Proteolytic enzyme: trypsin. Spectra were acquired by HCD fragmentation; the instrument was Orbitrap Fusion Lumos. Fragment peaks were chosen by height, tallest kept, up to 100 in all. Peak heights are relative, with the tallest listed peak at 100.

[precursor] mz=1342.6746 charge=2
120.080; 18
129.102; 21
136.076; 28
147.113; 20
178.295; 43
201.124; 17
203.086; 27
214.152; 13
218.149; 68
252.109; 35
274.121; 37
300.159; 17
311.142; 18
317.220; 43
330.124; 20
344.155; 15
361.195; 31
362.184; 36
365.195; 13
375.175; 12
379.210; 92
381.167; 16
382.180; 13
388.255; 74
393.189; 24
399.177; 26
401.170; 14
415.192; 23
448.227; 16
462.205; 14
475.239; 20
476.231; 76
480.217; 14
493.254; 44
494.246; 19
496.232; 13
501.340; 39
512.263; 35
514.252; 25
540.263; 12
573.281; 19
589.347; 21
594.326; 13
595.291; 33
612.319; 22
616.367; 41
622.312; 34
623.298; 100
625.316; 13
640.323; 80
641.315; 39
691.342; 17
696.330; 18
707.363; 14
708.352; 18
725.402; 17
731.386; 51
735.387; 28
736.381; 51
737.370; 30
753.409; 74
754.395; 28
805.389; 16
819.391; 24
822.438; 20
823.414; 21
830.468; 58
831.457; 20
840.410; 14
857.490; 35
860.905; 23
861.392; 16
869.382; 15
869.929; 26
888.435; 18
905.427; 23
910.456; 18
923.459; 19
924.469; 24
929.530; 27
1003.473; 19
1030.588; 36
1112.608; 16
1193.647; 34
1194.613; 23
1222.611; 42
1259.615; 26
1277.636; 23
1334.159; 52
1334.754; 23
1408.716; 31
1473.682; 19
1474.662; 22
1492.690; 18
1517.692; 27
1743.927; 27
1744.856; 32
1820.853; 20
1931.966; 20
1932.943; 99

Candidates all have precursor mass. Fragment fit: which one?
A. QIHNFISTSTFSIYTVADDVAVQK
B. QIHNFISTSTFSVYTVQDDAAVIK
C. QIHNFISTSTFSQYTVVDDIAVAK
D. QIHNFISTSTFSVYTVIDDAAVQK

C = QIHNFISTSTFSQYTVVDDIAVAK. Matched b and y ion counts: 7 for A, 11 for B, 17 for C and 8 for D.

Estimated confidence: 90%
Fragment matches: 623.298 is b5-NH3, 379.210 is b3, 640.323 is b5, 476.231 is b4-NH3, 388.255 is y4, 753.409 is b6, 218.149 is y2, 830.468 is y8, 1334.159 is prec-NH3++, 736.381 is b6-NH3, 731.386 is y7, 493.254 is b4, 317.220 is y3, 616.367 is y6, 501.340 is y5, 362.184 is b3-NH3, 1030.588 is y10, 512.263 is internal-IHNF, 252.109 is internal-HN, 1193.647 is y11, 622.312 is b5-H2O, 1408.716 is y13, 361.195 is b3-H2O, 737.370 is b13-H2O++, 735.387 is b6-H2O, 136.076 is immonium Y, 929.530 is y9, 1259.615 is b11-NH3, 399.177 is internal-HNF, 924.469 is b8-NH3, 819.391 is b14-NH3++, 823.414 is b7-NH3, 129.102 is y1-H2O, 1931.966 is y18, 475.239 is b4-H2O, 147.113 is y1, 822.438 is b7-H2O, 120.080 is immonium F, 201.124 is y2-NH3, 365.195 is internal-IHN, 214.152 is a2